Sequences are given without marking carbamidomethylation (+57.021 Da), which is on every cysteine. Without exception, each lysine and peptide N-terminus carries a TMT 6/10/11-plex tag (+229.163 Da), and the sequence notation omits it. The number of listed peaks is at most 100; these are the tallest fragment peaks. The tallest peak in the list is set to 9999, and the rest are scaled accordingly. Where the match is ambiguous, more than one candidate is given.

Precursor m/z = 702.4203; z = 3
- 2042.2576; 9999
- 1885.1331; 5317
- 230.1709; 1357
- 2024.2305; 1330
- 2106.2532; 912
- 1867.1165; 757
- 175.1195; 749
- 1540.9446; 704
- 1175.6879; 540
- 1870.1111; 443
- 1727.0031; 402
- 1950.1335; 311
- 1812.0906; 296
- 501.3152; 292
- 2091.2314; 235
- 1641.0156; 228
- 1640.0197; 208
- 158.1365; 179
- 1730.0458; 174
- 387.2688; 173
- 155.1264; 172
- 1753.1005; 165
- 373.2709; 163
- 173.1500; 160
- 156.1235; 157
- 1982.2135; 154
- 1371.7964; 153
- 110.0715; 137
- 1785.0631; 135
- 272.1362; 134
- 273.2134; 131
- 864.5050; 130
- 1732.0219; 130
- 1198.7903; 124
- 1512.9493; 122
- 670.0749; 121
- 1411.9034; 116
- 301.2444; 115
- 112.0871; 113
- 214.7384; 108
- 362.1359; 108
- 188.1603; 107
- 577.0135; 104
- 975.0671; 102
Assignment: M(ox)KGNKVNEVLNR
Match confidence: fairly high
Alternatives: none
Modified residues: oxidation on M1 | Elemental formula: C82[13C]12H164N23[15N]3O25S | Monoisotopic mass: 2104.2395 Da | Backbone bonds with an ion: 3 of 11 | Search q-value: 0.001 | Organism: Homo sapiens
Fragment matches: 112.0871 = imm(R-NH3); 175.1195 = y(1); 230.1709 = whole tag; 272.1362 = y(2)-NH3; 501.3152 = y(4); 1198.7903 = b(5)-CH4SO; 1371.7964 = y(10); 1411.9034 = b(7)-CH4SO; 1540.9446 = b(8)-CH4SO; 1640.0197 = b(9)-CH4SO; 1641.0156 = b(9)-CH4SO iso1; 1753.1005 = b(10)-CH4SO

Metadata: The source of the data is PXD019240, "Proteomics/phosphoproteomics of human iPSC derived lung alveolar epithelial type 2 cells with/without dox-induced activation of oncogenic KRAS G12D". Organism of origin: Homo sapiens. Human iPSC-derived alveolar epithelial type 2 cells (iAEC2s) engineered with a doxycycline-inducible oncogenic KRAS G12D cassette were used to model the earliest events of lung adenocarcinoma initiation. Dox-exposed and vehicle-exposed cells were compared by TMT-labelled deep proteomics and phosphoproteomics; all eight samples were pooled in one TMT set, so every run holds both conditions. Conditions of this sample: strain: iPSC line with NKX2-1 GFP and SFTPC tdTomato reporters; material: iPSC-derived alveolar epithelial type 2 cells; genotype: doxycycline-inducible KRAS G12D in AAVS1; extract: whole proteome; tmt mix: doxycycline vs vehicle. The digest was prepared with trypsin. The mass spectrometer used for acquisition was Q Exactive HF-X. Processing: isotope clusters collapsed and converted to charge 1; other peaks left as measured.